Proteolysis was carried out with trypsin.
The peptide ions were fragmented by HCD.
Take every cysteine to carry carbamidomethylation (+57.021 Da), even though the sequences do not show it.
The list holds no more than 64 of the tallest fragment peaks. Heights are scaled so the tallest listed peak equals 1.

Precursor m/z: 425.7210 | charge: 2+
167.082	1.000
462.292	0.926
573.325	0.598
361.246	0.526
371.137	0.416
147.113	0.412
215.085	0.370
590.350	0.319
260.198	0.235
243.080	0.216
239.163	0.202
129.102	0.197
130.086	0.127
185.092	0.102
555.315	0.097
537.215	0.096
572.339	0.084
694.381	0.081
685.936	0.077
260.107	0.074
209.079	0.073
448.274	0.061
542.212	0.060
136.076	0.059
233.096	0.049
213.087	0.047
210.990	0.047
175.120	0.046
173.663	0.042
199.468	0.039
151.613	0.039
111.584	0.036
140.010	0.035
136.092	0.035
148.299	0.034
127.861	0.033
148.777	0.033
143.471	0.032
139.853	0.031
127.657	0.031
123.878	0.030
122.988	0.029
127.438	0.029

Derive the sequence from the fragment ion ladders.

Precursor m/z 425.7210 at 2+ works out to 849.427 Da neutral mass.

y ladder as read from the C-terminus, with water plus a proton (19.018) as the base:
y1 147.113: +128.095 = K
y2 260.198: +113.085 = L/I
y3 361.246: +101.048 = T
y4 462.292: +101.046 = T
y5 590.350: +128.058 = Q
The gap from the last y ion to the whole peptide (MH+) is 260.08, which corresponds to perhaps E + M (order unknown)

These steps get as far as {260.08}QTTLK, leaving the gaps open. L is written for L/I.

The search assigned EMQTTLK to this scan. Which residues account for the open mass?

260.08: EM, 260.083 by calculation
The peptide's calculated mass is 849.427 Da.

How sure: 99%
Assigned peaks: y1-H2O 129.102, y1-NH3 130.086, y1 147.113, a2 233.096, b2-H2O 243.080, internal MQ 260.107, y2 260.198, y3 361.246, b3-H2O 371.137, y4 462.292, y5-H2O 572.339, y5-NH3 573.325, y5 590.350